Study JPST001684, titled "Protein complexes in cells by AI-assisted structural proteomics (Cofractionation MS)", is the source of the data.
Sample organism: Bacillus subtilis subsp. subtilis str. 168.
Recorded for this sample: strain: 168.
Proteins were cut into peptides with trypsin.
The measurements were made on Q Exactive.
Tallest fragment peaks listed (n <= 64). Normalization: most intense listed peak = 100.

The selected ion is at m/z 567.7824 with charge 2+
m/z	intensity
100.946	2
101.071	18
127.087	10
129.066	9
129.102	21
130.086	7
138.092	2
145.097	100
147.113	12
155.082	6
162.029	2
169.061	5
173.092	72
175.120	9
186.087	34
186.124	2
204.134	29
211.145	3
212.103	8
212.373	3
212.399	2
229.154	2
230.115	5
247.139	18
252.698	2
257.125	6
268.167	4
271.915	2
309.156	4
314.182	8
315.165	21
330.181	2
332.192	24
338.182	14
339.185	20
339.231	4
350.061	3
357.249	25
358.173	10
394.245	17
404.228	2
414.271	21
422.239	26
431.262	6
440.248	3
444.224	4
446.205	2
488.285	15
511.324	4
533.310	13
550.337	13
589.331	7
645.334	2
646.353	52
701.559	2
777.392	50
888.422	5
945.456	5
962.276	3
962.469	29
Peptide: TAGQMGTGVQGK (99%)
Modified residues: none
Formula: C45H79N15O17S
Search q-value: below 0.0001
From protein: Flagellar hook-associated protein 1 (flgK, P39810)
Species: Bacillus subtilis
Measured neutral mass: 1133.550 Da
Matched peaks: 147.11: y1, 204.13: y2, 332.19: y3, 431.26: y4, 488.29: y5, 589.33: y6, 646.35: y7, 777.39: y8, 962.47: y10, 173.09: b2, 230.12: b3, 358.17: b4, 129.10: y1-H2O, 130.09: y1-NH3, 186.12: y2-H2O, 314.18: y3-H2O, 315.17: y3-NH3, 888.42: y9-NH3, 444.22: y9-H2O 2+, 945.46: y10-NH3, 155.08: b2-H2O, 212.10: b3-H2O, 145.10: a2, 129.07: int. AG, 186.09: int. GQ, 257.13: int. AGQ, 101.07: immonium Q